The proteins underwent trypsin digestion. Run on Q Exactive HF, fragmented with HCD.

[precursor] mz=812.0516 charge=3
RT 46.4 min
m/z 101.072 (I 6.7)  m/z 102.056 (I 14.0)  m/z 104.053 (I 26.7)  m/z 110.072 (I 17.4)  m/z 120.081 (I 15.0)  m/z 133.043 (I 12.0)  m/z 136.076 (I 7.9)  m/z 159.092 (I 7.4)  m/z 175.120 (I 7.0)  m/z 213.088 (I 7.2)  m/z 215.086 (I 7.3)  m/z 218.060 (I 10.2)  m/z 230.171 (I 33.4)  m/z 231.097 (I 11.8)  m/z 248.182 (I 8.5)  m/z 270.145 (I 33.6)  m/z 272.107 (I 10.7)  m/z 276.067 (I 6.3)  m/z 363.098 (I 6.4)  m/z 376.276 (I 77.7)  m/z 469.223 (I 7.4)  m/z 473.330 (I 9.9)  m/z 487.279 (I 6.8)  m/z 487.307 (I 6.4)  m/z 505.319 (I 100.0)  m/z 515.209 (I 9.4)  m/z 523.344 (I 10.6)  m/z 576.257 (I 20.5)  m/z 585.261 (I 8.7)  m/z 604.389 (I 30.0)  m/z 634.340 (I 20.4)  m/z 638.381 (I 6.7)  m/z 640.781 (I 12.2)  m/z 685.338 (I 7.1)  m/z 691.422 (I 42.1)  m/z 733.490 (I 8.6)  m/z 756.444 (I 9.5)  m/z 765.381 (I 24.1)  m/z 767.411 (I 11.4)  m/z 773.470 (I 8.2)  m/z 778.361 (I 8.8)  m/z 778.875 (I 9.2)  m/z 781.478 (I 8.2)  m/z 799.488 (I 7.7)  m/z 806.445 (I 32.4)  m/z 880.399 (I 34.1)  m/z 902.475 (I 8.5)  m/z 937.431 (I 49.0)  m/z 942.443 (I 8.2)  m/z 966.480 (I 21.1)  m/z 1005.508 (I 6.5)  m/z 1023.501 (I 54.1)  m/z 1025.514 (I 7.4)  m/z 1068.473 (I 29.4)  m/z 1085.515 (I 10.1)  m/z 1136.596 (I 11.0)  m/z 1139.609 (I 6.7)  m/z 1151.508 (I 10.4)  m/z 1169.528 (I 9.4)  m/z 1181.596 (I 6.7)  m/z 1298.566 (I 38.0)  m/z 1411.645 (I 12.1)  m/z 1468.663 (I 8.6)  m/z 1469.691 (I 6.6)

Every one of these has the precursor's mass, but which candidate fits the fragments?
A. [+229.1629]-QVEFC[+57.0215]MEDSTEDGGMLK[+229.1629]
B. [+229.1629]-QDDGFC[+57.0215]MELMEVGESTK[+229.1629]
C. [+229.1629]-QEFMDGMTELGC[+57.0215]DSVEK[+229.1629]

Choice C ([+229.1629]-QEFMDGMTELGC[+57.0215]DSVEK[+229.1629]). How many b and y ions does each candidate match? 1 for A, 1 for B and 18 for C.

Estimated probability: 0.99
What each peak is: y2 505.32; y1 376.28; y7 1023.50; b6 937.43; y4 691.42; b9 1298.57; b5 880.40; whole tag 230.17; y5 806.45; y3 604.39; b7 1068.47; imm M 104.05; b4 765.38; y6 966.48; b3 634.34; imm F 120.08; imm E 102.06; b10 1411.65; imm C(cam) 133.04; internal-TE 231.10; y8 1136.60; b8-18 1151.51; internal-GC[+57.0215] 218.06; b8 1169.53; b11 1468.66; internal-TE-18 213.09; b2 487.28; imm Q 101.07; internal-C[+57.0215]DS 363.10; y2-18 487.31; internal-C[+57.0215]D 276.07